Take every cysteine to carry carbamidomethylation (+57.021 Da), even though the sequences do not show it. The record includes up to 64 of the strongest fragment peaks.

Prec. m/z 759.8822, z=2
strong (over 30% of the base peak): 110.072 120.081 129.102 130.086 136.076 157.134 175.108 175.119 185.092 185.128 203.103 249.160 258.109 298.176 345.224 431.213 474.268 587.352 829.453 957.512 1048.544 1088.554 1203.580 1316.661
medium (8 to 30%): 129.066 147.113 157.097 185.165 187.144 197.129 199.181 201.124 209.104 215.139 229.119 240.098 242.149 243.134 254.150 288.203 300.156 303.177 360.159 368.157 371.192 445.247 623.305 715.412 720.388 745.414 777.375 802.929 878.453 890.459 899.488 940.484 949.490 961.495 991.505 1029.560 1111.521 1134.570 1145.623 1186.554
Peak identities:
- y(1)+ +R, 175.119
- y(2)+ +L, 288.203
- y(3)+ +G, 345.224
- y(4)+ +E, 474.268
- y(5)+ +L, 587.352
- y(6)+ +Q, 715.412
- y(7)+ +N, 829.453
- y(8)+ +Q, 957.512
- y(9)+ +M, 1088.554
- y(10)+ +D, 1203.580
- y(11)+ +L, 1316.661
- b(2)+ +TT, 203.103
- b(4)+ +LD, 431.213
- y(8)-NH3+, 940.484
- y(10)-NH3+, 1186.554
- b(2)-H2O+, 185.092
- b(3)-H2O+, 298.176
- a(2)+, 175.108
- internal-TL-CO, 187.144
- internal-TL-H2O, 197.129
- internal-LD-CO, 201.124
- internal-TL, 215.139
- internal-LD, 229.119
- internal-QL, 242.149
- internal-LE, 243.134
- internal-LEG, 300.156
- internal-LDM, 360.159
- internal-QLE, 371.192
Possible identities:
1. TTLDMQNQLEGLR | 0.50
2. TTIDMQNQLEGLR | 0.50
The I/L forms fit the peaks equally well.
Another precursor seems to contribute: ILM[+15.9949]ALALTQTNDAK, 2+, precursor 759.91. Ions: y(1)+ 147.113, b(4)+ 445.247, y(7)+ 777.375, y(8)+ 890.459, y(9)+ 961.495, y(11)+ 1145.623

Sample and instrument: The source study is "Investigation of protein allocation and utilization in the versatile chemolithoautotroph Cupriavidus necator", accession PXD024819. organism=Cupriavidus necator H16. Experimental condition: strain: H16 (DSM 428); genome: GCA_000009285.2; material: whole cells; setting: chemostat steady state; medium: minimal medium, ammonium limitation (fructose carbon source); dilution rate: 0.20 per hour. Proteolysis: trypsin. Data were collected with HCD fragmentation on Q Exactive HF.